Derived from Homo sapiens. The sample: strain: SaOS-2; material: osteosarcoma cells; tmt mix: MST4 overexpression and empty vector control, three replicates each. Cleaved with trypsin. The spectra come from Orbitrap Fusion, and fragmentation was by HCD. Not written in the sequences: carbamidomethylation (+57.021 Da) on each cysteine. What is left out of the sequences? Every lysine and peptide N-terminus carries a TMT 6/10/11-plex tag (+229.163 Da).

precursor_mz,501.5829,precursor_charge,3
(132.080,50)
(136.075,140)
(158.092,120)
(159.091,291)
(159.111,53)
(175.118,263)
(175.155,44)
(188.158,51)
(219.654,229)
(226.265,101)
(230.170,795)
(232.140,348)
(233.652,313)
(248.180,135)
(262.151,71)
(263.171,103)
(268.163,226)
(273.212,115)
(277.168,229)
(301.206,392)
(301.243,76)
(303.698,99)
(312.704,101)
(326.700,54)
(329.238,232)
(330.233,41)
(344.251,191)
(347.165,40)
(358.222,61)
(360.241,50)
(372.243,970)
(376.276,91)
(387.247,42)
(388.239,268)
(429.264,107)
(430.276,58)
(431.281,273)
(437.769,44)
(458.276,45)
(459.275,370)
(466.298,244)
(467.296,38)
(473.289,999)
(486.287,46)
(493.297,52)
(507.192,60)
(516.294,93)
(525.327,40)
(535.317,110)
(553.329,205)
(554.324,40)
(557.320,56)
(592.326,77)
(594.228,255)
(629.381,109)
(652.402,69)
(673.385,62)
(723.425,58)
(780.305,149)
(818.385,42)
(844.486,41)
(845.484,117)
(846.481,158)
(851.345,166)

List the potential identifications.
VHSVAWSCDGR - almost certain

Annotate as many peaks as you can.
230.17 = whole tag, 232.14 = y2, 233.65 = b2^2, 159.09 = immonium W, 175.12 = y1, 594.23 = y5, 466.30 = b2, 329.24 = b1, 277.17 = b3^2, 268.16 = b3-H2O^2, 553.33 = b3, 851.35 = y7, 780.31 = y6, 158.09 = y1-NH3, 535.32 = b3-H2O, 301.24 = a1, 652.40 = b4, 507.19 = y4, 723.43 = b5, 326.70 = b4^2, 347.17 = y3, 525.33 = a3

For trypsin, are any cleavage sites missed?
None.